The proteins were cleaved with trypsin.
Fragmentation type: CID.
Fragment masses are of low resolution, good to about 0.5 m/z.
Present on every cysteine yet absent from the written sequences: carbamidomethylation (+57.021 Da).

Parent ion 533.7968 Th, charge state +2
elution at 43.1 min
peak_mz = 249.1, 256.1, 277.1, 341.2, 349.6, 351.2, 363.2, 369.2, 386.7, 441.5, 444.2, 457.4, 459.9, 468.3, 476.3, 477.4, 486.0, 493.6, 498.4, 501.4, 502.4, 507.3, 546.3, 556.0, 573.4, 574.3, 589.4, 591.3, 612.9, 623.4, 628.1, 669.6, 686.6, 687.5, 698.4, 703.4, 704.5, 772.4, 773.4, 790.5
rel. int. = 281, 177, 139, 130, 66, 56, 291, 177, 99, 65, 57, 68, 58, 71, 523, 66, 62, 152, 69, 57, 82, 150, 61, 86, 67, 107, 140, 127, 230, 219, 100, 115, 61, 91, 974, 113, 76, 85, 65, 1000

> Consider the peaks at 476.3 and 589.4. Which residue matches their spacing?
The gap amounts to 113.1; the matching residue is leucine or isoleucine (L/I) at residue mass 113.1.

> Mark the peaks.
790.5  y7
476.3  y4
363.2  y3
249.1  a2
589.4  y5
277.1  b2
591.3  b5
703.4  y6
574.3  b5-NH3
772.4  y7-H2O
468.3  y8-H2O++
573.4  b5-H2O

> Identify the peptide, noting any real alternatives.
LYSNLLTSR [99%]

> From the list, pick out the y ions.
y3, y4, y5, y6 and y7.

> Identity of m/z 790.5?
You are looking at y7 at m/z 790.5, which corresponds to the last 7 residues (SNLLTSR), charge 1+.

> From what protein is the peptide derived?
Semaphorin-6D (Sema6d, Q76KF0, Mus musculus), residues 737 to 745 (shared; other genes: 2).

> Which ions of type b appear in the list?
b2 and b5.